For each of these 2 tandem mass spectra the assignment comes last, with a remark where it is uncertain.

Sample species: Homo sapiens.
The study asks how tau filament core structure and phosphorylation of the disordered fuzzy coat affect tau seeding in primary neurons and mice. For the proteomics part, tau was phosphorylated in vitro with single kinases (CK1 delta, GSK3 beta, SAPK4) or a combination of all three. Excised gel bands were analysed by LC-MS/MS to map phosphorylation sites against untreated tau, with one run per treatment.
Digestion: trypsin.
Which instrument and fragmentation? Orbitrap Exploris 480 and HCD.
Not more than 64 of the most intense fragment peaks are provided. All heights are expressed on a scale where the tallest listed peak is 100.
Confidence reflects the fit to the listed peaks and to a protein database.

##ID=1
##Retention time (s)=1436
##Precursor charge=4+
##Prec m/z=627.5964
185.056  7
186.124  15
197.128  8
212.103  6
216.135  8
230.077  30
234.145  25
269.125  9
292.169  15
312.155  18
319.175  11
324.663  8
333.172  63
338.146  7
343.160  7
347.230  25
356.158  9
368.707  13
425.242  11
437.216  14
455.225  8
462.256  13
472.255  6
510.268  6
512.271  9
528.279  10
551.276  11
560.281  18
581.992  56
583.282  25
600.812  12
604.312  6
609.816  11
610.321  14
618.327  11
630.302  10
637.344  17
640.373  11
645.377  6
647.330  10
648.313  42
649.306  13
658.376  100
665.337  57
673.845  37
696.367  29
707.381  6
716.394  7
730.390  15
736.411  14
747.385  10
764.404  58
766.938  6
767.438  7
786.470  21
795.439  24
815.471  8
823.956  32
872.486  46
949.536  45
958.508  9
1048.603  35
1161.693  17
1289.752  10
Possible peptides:
1. DNIK[Carbamidomethyl]HVPGGGSVQIVYKPVDLSK: 75%
2. DNIKH[Carbamidomethyl]VPGGGSVQIVYKPVDLSK: 10%
3. anything else: 15%
These differ only in where the modification sits.
From protein: Microtubule-associated protein tau (MAPT, P10636); Location: 612-634; Protein's organism: Homo sapiens
Peak identities (top candidate): 197.13: int(VP), 212.10: int(PGG), 216.14: y2-H2O, 230.08: b2, 234.15: y2, 269.13: int(PGGG), 312.16: int(PVD), 324.66: b5-NH3++, 333.17: b5++, 343.16: b3, 347.23: y3, 356.16: int(PGGGS), 425.24: int(PVDL), 455.23: int(PGGGSV), 462.26: y4, 510.27: b4-H2O, 512.27: int(PVDLS), 528.28: b4, 551.28: b11-H2O++, 560.28: b11++, 581.99: y17+++, 600.81: b12-H2O++, 609.82: b12++, 610.32: b12++ iso1, 637.34: a5, 640.37: y6-H2O, 645.38: y11++, 647.33: b5-H2O, 648.31: b5-NH3, 658.38: y6, 665.34: b5, 673.85: b13++, 730.39: b14++, 736.41: a6, 747.39: b6-NH3, 764.40: b6, 766.94: y14++, 767.44: y14++ iso1, 786.47: y7, 823.96: y16++, 872.49: y17++, 949.54: y8, 1048.60: y9, 1161.69: y10, 1289.75: y11

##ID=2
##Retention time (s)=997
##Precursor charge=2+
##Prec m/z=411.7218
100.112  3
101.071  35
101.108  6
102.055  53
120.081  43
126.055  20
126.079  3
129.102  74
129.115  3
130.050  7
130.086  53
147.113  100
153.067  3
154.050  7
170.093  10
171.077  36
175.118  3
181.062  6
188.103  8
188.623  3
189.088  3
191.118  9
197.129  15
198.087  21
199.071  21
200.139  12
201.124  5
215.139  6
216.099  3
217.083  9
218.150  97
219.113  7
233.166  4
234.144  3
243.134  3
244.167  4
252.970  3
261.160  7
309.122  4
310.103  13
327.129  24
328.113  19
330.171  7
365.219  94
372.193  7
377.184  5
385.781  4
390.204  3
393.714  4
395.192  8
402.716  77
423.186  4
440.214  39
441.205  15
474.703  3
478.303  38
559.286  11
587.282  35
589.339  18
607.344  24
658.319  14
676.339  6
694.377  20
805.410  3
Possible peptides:
1. QSEIFAK: 50%
2. QSELFAK: 50%
The I/L forms fit the peaks equally well.
Peak identities (top candidate): 101.07: a1, 101.11: immonium K, 102.06: immonium E, 120.08: immonium F, 129.10: y1-H2O, 130.09: y1-NH3, 147.11: y1, 188.10: a2, 189.09: int(SE-CO), 191.12: int(FA-CO), 198.09: b2-H2O, 199.07: b2-NH3, 200.14: y2-H2O, 201.12: y2-NH3, 215.14: int(EI-CO), 216.10: b2, 217.08: int(SE), 218.15: y2, 219.11: int(FA), 233.17: int(IF-CO), 243.13: int(EI), 261.16: int(IF), 327.13: b3-H2O, 328.11: b3-NH3, 365.22: y3, 372.19: int(EIF-H2O), 390.20: int(EIF), 402.72: p-H2O++, 440.21: b4-H2O, 478.30: y4, 587.28: b5-H2O, 589.34: y5-H2O, 607.34: y5, 658.32: b6-H2O, 694.38: y6